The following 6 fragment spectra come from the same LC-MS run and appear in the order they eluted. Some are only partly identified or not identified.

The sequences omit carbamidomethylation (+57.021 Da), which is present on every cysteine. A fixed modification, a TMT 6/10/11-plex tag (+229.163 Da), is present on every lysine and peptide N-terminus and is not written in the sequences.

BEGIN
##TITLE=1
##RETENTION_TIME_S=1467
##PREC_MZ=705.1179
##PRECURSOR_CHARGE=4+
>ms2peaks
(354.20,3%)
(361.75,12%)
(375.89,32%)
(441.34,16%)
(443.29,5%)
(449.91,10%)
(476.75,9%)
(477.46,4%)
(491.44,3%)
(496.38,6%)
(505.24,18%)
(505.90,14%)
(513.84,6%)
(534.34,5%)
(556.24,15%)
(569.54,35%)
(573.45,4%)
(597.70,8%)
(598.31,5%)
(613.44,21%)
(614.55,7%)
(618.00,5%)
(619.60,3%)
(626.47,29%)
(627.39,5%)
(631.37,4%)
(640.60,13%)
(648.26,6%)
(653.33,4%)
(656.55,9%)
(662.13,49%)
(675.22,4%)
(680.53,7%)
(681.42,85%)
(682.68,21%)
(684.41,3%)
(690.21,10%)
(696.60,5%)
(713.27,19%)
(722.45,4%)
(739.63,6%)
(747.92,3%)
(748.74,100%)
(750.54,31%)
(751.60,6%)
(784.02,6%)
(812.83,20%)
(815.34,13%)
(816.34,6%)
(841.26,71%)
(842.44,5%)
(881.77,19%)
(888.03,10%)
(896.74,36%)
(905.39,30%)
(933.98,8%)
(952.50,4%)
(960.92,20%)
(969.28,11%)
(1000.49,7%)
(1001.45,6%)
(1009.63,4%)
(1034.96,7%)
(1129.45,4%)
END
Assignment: NVLGHMQQGGAPSPFDRN[+0.9840]FGTK (0.95)
Monoisotopic mass: 2816.4434 Da; Matched intensity: 69%; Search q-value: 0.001
Matched peaks: {"375.89": "b5^2+", "441.34": "b6^2+", "443.29": "b2", "476.75": "y6^2+", "477.46": "y2", "505.24": "b7^2+", "556.24": "b3", "569.54": "b8^2+", "597.70": "b9^2+ or y15-H2O^3+", "613.44": "b4", "614.55": "b4 iso1", "626.47": "b10^2+", "656.55": "y9^2+", "662.13": "b11^2+", "681.42": "y4", "690.21": "y17^3+", "713.27": "b18^3+", "748.74": "y11^2+", "750.54": "b5", "751.60": "b5 iso1", "784.02": "y12^2+", "812.83": "y13^2+", "841.26": "y14^2+", "905.39": "y15^2+", "952.50": "y6", "969.28": "y16^2+", "1009.63": "b7"}

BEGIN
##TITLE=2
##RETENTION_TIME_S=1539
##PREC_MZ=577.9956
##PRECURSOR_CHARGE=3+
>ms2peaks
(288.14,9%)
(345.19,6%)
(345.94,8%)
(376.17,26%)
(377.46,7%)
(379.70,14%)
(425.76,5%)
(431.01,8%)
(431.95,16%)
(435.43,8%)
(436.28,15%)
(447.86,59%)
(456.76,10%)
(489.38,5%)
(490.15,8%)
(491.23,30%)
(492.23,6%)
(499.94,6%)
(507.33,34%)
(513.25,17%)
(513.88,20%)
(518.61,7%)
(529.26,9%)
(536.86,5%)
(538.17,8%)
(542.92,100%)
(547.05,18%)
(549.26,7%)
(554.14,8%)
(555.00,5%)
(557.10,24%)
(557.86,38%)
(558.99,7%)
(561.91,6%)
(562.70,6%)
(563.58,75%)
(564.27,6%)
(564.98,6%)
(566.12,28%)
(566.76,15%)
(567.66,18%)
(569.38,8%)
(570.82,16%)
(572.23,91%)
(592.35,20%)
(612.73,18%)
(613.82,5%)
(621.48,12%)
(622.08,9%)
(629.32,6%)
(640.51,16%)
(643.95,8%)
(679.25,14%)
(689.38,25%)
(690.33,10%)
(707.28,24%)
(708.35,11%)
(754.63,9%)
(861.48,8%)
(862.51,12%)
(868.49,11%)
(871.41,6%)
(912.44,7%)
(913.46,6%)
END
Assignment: ILIANT[-18.0106]GMDTDK (0.70); alternatively ILIANTGMD[-18.0106]TDK (0.05)
Matched peaks, taking the likeliest candidate: {"376.17": "y1", "447.86": "b7^2+", "491.23": "y2", "492.23": "y2 iso1", "513.25": "b8^2+", "547.05": "y8^2+", "569.38": "b3", "570.82": "b9^2+", "572.23": "precursor-H2O^3+", "592.35": "y3", "621.48": "b10^2+", "640.51": "b4", "679.25": "b11^2+", "707.28": "y4", "708.35": "y4 iso1"}

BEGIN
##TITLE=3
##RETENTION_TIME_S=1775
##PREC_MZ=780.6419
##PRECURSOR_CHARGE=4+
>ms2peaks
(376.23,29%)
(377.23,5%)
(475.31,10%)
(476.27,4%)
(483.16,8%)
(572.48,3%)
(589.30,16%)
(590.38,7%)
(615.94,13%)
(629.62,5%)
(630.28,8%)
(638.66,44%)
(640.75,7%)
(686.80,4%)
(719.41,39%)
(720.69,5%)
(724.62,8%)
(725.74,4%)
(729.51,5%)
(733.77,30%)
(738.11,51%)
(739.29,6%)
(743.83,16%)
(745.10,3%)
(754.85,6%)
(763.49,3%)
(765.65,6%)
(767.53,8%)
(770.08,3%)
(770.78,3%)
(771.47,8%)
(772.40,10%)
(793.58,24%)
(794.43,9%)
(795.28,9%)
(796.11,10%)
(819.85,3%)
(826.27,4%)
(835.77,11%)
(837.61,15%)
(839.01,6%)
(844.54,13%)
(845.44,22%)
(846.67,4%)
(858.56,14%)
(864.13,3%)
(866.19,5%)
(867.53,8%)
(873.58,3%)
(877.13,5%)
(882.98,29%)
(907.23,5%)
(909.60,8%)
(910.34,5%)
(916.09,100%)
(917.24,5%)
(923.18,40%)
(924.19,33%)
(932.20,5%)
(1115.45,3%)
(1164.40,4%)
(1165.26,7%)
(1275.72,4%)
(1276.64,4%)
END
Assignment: ARTSSFAEPGGGGGGGGGGPGGSASGPGGTGGGK via the M+1 peak (0.35); alternatively HWWRCNGPCQHRPPYYGYVK (0.05)
Matched peaks, taking the likeliest candidate: {"376.23": "y1", "377.23": "y1 iso1", "589.30": "b9^2+", "630.28": "y5-H2O", "638.66": "y14^2+", "743.83": "y17^2+", "772.40": "y18^2+", "845.44": "b18^2+", "1275.72": "y14", "1276.64": "y14 iso1"}

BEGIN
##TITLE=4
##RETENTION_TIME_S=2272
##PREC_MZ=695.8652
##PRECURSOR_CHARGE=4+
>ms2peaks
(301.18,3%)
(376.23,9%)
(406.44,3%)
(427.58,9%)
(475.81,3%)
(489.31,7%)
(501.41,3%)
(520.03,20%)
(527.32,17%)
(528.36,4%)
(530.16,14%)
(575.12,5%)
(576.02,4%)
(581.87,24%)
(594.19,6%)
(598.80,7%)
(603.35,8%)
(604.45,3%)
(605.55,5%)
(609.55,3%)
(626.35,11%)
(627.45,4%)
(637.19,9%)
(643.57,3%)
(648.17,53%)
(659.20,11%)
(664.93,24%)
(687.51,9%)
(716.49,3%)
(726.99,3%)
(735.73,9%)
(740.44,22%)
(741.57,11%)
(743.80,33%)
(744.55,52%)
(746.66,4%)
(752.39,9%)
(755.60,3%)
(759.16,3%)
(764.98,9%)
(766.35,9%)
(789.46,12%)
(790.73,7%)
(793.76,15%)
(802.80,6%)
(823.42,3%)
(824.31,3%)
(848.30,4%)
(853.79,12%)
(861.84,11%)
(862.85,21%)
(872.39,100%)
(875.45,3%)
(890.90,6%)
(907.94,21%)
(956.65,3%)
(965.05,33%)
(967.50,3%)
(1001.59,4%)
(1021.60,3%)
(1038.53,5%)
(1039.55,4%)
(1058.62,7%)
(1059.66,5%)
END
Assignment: no reliable match

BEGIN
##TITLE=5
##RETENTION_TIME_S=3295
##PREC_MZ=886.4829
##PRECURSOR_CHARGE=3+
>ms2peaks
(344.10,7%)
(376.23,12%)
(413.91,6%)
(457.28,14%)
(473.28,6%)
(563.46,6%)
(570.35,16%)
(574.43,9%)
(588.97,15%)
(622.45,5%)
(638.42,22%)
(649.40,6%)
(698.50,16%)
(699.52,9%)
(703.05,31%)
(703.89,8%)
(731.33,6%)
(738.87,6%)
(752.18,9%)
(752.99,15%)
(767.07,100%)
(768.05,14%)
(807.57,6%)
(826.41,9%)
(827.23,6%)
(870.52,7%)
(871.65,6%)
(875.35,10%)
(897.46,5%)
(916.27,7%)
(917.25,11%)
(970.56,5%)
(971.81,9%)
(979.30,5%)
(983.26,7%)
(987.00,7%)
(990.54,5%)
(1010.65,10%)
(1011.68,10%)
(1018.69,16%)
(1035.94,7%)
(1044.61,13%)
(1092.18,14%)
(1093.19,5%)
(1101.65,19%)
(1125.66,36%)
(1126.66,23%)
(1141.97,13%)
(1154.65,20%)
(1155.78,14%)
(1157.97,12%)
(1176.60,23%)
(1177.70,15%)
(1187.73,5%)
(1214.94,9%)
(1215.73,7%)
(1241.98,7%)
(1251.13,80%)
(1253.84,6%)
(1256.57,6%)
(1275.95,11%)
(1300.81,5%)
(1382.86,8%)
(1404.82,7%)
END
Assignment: unknown

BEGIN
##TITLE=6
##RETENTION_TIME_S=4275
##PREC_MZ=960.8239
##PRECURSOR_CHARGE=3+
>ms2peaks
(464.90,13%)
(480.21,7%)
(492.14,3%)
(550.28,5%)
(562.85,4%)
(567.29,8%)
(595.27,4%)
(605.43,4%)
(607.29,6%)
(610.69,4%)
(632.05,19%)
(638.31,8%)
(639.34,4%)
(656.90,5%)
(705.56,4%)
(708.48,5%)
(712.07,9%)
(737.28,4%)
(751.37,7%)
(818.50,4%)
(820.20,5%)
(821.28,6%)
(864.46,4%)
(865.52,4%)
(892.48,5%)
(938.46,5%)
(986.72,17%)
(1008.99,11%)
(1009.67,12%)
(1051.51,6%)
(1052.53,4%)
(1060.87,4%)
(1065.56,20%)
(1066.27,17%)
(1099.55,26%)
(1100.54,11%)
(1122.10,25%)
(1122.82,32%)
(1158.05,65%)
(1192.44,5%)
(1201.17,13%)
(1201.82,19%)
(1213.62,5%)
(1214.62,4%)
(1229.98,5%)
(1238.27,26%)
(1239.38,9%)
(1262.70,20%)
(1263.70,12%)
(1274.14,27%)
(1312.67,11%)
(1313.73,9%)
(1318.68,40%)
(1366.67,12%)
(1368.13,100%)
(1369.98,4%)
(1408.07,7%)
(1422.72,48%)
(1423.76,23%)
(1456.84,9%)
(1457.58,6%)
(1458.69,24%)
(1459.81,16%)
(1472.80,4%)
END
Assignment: EGILNDDIYCPPETAVLLASYAVQ (0.90)
Monoisotopic mass: 2879.4466 Da; Matched intensity: 57%; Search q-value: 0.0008
Matched peaks: {"480.21": "y4", "567.29": "y5", "632.05": "b9^2+", "638.31": "y6", "639.34": "y6 iso1", "712.07": "b10^2+", "751.37": "y7", "986.72": "b7", "1008.99": "b16^2+", "1065.56": "b17^2+", "1099.55": "b8", "1100.54": "b8 iso1", "1122.10": "b18^2+", "1158.05": "b19^2+", "1201.17": "b20^2+", "1262.70": "b9", "1263.70": "b9 iso1", "1368.13": "b23^2+", "1422.72": "b10", "1423.76": "b10 iso1", "1458.69": "y14", "1459.81": "y14 iso1"}

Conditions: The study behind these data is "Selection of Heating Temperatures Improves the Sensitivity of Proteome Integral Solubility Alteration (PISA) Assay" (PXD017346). In terms of species, the sample is from Homo sapiens. The study evaluates how the choice of heating temperatures affects the sensitivity of the proteome integral solubility alteration (PISA) thermal shift assay. Human cell line lysate was treated with a ligand (here 10 mM NAD) or control, heated at selected temperatures (52 and 54 °C), and the soluble fractions were compared by TMT-based quantitative proteomics. Lysates reduced (TCEP), alkylated (iodoacetamide), SP3 on-bead Lys-C/trypsin digestion, TMT labelling, pooling, high-pH reversed-phase fractionation into 24 fractions; LC-MS/MS with FAIMS on Orbitrap Fusion. Recorded for this sample: material: cell line lysate. Proteins were digested with trypsin. The peptide ions were fragmented by CID; the mass spectrometer was Orbitrap Fusion. MS2 resolution: low (0.5 m/z tolerance).